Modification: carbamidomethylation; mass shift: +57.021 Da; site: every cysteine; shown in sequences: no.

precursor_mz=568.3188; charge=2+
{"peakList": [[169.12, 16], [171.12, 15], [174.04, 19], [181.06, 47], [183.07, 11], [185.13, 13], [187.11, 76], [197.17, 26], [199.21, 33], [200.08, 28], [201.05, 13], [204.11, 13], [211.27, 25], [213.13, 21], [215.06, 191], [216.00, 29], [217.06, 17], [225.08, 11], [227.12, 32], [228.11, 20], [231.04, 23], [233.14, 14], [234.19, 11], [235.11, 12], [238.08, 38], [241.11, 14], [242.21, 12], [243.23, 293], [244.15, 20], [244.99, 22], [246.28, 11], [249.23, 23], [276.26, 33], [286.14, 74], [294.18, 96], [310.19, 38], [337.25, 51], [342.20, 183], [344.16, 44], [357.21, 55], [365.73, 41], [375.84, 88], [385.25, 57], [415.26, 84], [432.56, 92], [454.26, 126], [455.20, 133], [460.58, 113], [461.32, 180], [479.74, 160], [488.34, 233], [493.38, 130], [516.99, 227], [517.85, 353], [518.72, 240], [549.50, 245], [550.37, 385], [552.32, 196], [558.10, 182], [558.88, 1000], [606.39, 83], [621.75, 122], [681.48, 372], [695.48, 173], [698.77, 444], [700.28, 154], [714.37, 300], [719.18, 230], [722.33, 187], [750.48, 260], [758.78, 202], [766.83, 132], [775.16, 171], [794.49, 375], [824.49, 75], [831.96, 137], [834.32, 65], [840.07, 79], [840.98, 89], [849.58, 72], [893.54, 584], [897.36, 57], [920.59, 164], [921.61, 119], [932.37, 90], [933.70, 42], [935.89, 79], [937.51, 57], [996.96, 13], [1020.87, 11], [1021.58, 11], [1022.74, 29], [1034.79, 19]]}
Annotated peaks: 181.06 y1; 294.18 y2; 552.32 y4; 681.48 y5; 794.49 y6; 893.54 y7; 243.23 b2; 342.20 b3; 455.20 b4; 276.26 y2-H2O; 695.48 b6-H2O; 824.49 b7-H2O; 937.51 b8-H2O; 558.88 prec-H2O^2
Candidate: IEVLEEELR[Label:13C(6)]
Certainty: secure
Modified residues: a heavy SILAC label on R9
Elemental formula: C43[13C]6H84N12O18
Calculated mass: 1134.6228 Da
Mass error: +0.2 ppm
Matched intensity: 33%
Cleavages seen: 6 of 8
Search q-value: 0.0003
Neutral mass: 1134.623 Da

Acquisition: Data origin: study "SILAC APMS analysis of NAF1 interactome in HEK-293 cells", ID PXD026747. Biological source: Homo sapiens. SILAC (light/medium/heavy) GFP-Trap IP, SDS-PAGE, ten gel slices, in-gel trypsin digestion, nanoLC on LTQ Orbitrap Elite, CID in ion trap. Experimental condition: strain: Flp-In T-REx 293; material: cells; time: 3 h induction. The sample was digested using trypsin. These spectra were measured on LTQ Orbitrap Elite. MS2 resolution: low (0.5 m/z tolerance).